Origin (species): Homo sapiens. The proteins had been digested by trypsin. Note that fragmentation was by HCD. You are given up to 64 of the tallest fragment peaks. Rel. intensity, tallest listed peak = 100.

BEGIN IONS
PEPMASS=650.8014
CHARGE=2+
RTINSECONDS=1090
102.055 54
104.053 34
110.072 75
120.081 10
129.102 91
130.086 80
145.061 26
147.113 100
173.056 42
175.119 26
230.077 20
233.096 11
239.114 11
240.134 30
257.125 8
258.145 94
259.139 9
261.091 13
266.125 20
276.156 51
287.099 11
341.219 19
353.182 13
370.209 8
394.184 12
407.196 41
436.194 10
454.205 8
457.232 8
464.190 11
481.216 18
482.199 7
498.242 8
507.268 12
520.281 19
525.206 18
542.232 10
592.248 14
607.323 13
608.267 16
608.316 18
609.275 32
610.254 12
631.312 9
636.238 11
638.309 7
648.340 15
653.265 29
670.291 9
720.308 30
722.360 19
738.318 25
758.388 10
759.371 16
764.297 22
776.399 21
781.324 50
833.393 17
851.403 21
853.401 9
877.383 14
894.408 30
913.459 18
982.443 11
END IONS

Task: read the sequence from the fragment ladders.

The neutral mass calculated from the precursor m/z 650.8014 and charge 2+ is 1299.588 Da.

We read the y series from the C-terminus, starting from water plus a proton (19.018):
y1 147.113: +128.095 = K
y2 276.156: +129.043 = E
y3 407.196: +131.040 = M
y4 520.281: +113.085 = L/I
y5 648.340: +128.059 = Q
y6 776.399: +128.059 = Q
y7 913.459: +137.060 = H
Remaining mass between the last y ion and MH+: 387.14 = an unread stretch

b ions, from the N-terminus, starting at a proton (1.007):
b ion 173.056: +172.049 = a gap (could be D + G, in either order)
b ion 230.077: +57.021 = G
b ion 287.099: +57.022 = G
b ion 525.206: +238.107 = a gap (could be H + T, in either order)
b ion 653.265: +128.059 = Q
b ion 781.324: +128.059 = Q
b ion 894.408: +113.084 = L/I
MH+ - H2O - last b ion: 388.18 = an unread stretch

From b 287.099, y 913.459 and the neutral mass: 101.04 = T

Together the steps give <gap 172.049>GGTHQQLMEK, with each open stretch written as its mass. L = Leu or Ile.

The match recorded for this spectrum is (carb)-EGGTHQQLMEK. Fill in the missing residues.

(carb)-E weighs 172.048, for the gap of 172.049.
Whole peptide: calculated 1299.588 Da, measured 1299.588.

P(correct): 99%
Identified fragments:
* 102.055 = E immonium
* 104.053 = M immonium
* 110.072 = H immonium
* 129.102 = y1-H2O
* 130.086 = y1-NH3
* 145.061 = a1
* 147.113 = y1
* 173.056 = b1
* 230.077 = b2
* 233.096 = internal ME-CO
* 239.114 = internal TH
* 257.125 = internal QQ
* 258.145 = y2-H2O
* 261.091 = internal ME
* 266.125 = internal HQ
* 276.156 = y2
* 287.099 = b3
* 370.209 = internal QQL
* 394.184 = internal HQQ
* 407.196 = y3
* 457.232 = y7 2+
* 507.268 = internal HQQL
* 520.281 = y4
* 525.206 = b5
* 631.312 = y5-NH3
* 636.238 = b6-NH3
* 648.340 = y5
* 653.265 = b6
* 758.388 = y6-H2O
* 759.371 = y6-NH3
* 764.297 = b7-NH3
* 776.399 = y6
* 781.324 = b7
* 877.383 = b8-NH3
* 894.408 = b8
* 913.459 = y7